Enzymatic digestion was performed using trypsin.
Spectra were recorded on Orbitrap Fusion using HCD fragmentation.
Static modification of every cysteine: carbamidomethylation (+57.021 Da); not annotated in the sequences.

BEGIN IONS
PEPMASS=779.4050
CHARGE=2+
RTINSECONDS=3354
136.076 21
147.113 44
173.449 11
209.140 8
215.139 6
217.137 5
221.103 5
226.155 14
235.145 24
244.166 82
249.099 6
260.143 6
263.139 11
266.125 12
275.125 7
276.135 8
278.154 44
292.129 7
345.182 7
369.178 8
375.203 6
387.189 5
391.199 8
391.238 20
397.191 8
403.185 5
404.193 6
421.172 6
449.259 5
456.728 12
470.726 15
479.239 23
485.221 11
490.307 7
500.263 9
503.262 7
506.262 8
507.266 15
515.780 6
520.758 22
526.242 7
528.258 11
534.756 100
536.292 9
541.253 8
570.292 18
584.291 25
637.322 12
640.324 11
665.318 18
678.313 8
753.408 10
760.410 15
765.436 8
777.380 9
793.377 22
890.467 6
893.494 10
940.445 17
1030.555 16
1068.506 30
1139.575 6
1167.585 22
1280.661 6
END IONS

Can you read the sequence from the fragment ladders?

The neutral mass calculated from the precursor m/z 779.4050 and charge 2+ is 1556.795 Da.

We read the y series from the C-terminus, starting from water plus a proton (19.018):
y1 147.113: +128.095 = K
y2 278.154: +131.041 = M
y3 391.238: +113.084 = L/I
y4 490.307: +99.069 = V
y6 765.436: +275.129 = a mass that would fit F + Q, or K + M(+15.99)
y7 893.494: +128.058 = Q
y8 1030.555: +137.061 = H
From the final y ion to the full peptide (MH+): 527.25 = residues left unassigned

b ladder, starting at 1.007 for a proton, read from the N-terminus:
b2 263.139: +262.132 = a mass that would fit V + Y
b3 391.199: +128.060 = Q
b4 528.258: +137.059 = H
b5 665.318: +137.060 = H
b6 793.377: +128.059 = Q
b7 940.445: +147.068 = F
b8 1068.506: +128.061 = Q
b10 1280.661: +212.155 = a mass that would fit L/I + V
Remaining mass between the last b ion and MH+ - H2O: 259.13 = a mass that would fit K + M

That gives <gap 262.132>QHHQFQVLMK; these steps do not settle the rest. I and L are not distinguished.

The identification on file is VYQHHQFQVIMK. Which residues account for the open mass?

262.132 Da is VY, whose residues add up to 262.132.
Total: 1556.792 Da calculated, 1556.795 Da from the precursor.

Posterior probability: 0.99
Explained peaks: 534.76 is b8²⁺; 147.11 is y1; 278.15 is y2; 1068.51 is b8; 584.29 is b9²⁺; 235.15 is a2; 793.38 is b6; 136.08 is immonium Y; 391.24 is y3; 665.32 is b5; 940.45 is b7; 1030.56 is y8; 470.73 is b7²⁺; 507.27 is y8-NH3²⁺; 266.13 is internal-QH; 637.32 is a5; 528.26 is b4; 263.14 is b2; 893.49 is y7; 500.26 is a4; 541.25 is internal-HQFQ; 397.19 is b6²⁺; 765.44 is y6; 276.14 is internal-QF; 391.20 is b3; 490.31 is y4; 275.13 is internal-HH; 292.13 is internal-YQ; 526.24 is b8-NH3²⁺; 503.26 is internal-QFQV; 375.20 is internal-FQV; 1280.66 is b10; 260.14 is y2-H2O; 404.19 is internal-QFQ; 515.78 is y8²⁺; 403.19 is internal-QHH